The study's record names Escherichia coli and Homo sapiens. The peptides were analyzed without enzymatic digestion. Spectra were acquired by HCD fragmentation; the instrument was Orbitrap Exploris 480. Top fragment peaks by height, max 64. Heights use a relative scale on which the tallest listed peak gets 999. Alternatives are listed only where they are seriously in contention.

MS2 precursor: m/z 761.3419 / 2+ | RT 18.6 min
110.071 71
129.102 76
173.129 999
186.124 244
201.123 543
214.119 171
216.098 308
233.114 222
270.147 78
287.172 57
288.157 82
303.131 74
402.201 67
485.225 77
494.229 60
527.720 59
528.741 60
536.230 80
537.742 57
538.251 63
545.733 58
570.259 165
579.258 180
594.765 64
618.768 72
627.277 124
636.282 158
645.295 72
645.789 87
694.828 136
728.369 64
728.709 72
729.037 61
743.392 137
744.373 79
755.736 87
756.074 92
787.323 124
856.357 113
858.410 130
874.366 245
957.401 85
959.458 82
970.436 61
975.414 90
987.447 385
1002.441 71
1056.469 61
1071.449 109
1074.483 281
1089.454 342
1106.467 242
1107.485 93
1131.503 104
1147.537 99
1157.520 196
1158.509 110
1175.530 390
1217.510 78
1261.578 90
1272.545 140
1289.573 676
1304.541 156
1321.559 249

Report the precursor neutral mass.
1520.669 Da, obtained as 2 × (m/z − 1.00728).

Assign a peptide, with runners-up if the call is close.
SLSQGNRDESTNVD
Conf.: high, 99%

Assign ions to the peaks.
a2 173.129
internal NV-CO 186.124
b2 201.123
internal NV 214.119
internal SQ 216.098
y2 233.114
b3-H2O 270.147
b3 288.157
internal STN 303.131
internal STNV 402.201
b9-H2O++ 485.225
b9++ 494.229
b10-H2O++ 528.741
b10++ 537.742
b6-NH3 570.259
b11-H2O++ 579.258
b12-H2O++ 636.282
b12++ 645.295
b13++ 694.828
b7 743.392
b8 858.410
a9 959.458
b9-NH3 970.436
b9 987.447
b10-H2O 1056.469
b10 1074.483
y10-NH3 1089.454
y10 1106.467
a11 1147.537
b11-H2O 1157.520
b11-NH3 1158.509
b11 1175.530
y11-NH3 1217.510
a12 1261.578
b12-NH3 1272.545
b12 1289.573
y12-NH3 1304.541
y12 1321.559